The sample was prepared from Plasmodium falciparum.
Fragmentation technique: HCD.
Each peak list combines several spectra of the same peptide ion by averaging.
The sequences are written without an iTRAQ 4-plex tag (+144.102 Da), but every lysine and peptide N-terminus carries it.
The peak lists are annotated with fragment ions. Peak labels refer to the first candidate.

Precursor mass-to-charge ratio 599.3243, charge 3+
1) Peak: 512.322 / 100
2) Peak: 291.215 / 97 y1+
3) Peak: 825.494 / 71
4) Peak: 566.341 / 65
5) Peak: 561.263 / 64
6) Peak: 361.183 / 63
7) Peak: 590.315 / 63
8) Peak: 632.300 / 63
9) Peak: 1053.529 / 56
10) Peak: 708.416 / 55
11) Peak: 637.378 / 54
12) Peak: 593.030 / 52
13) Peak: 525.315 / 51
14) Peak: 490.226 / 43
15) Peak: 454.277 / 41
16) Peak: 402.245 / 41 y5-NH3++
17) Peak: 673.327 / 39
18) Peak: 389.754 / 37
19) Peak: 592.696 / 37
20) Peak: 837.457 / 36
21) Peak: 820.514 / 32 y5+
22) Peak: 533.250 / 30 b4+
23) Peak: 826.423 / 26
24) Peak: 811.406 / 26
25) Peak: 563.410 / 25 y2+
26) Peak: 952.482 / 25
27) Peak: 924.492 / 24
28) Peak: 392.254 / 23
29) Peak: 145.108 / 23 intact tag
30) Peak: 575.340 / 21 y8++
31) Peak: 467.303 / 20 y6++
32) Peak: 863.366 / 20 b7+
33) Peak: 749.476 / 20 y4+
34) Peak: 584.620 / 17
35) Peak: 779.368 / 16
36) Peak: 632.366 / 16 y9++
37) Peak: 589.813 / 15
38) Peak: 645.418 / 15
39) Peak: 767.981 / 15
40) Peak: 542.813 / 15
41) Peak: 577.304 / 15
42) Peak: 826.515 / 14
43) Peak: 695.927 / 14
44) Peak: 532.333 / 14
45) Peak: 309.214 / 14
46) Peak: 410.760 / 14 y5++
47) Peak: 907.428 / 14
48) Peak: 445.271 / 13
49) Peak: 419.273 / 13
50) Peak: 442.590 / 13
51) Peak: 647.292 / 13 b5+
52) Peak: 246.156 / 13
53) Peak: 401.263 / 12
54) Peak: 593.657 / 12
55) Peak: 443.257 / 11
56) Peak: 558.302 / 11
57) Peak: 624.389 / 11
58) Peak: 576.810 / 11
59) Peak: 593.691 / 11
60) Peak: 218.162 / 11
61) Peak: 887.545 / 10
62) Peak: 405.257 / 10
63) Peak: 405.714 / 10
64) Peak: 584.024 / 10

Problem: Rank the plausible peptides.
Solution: AAMDNSEIAGEKK - 0.99

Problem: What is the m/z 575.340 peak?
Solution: m/z 575.340 = y8++; the last 8 residues (SEIAGEKK), charge 2+.

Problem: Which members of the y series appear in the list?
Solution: y1, y2, y4, y5, y6, y8 and y9.

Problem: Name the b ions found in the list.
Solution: b4, b5 and b7.